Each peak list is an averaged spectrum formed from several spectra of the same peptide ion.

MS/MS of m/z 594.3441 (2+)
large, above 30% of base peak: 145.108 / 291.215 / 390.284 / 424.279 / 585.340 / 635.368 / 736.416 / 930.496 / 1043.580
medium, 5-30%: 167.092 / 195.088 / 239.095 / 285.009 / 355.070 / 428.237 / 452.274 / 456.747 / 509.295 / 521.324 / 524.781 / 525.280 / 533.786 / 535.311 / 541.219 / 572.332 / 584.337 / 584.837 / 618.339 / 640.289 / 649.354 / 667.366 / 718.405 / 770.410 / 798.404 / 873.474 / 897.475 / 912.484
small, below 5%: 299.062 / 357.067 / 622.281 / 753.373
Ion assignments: y1 at 291.215, y2 at 390.284, y3 at 521.324, y4 at 635.368, y5 at 736.416, y6 at 873.474, y7 at 930.496, b3 at 452.274, b5 at 667.366, b6 at 798.404, b7 at 897.475, y4-NH3 at 618.339, y5-H2O at 718.405, y6-H2O²⁺ at 428.237, y7-H2O at 912.484, y7-H2O²⁺ at 456.747, b4-H2O at 535.311, b5-H2O at 649.354, a3 at 424.279, a6 at 770.410, prec-H2O²⁺ at 585.340, GH-CO internal at 167.092, GH internal at 195.088, whole tag at 145.108
Candidates:
1. (+144.10)-IGHTNMVK(+144.10) (0.99)
Mods: an iTRAQ 4-plex tag on the N-terminus and an iTRAQ 4-plex tag on K8
Monoisotopic mass: 1186.6736 Da
Intensity explained: 78%
Backbone bonds with an ion: 7 of 7
Order not shown by the fragments: none

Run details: Sample origin: Plasmodium falciparum. The peptide ions were fragmented by HCD.